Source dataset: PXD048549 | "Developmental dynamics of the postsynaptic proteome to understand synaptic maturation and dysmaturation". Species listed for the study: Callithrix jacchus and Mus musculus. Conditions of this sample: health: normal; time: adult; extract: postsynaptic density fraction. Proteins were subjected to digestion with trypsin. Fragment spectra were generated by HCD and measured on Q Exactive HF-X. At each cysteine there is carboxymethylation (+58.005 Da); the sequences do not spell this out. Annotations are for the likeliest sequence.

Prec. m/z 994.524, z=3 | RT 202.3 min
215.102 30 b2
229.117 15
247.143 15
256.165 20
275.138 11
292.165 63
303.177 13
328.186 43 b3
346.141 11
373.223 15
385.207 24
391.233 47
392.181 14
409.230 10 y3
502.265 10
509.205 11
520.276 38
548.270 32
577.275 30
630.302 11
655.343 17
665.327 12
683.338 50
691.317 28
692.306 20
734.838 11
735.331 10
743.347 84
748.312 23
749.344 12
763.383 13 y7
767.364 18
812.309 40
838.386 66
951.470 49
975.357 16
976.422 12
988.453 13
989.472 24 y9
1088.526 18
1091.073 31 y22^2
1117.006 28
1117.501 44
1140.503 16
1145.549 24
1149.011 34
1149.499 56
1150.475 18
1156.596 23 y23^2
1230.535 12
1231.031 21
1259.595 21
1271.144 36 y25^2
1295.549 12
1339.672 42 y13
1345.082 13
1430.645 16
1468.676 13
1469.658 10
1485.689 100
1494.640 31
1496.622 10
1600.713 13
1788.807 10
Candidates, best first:
- DVLITQMGTAQSVGLKPGPVPEPGAEPHR [90%]
PTMs: none; Protein match: Bassoon presynaptic cytomatrix protein (BSN, F6T4B8); Position in protein: 1820-1848; Protein's organism: Callithrix jacchus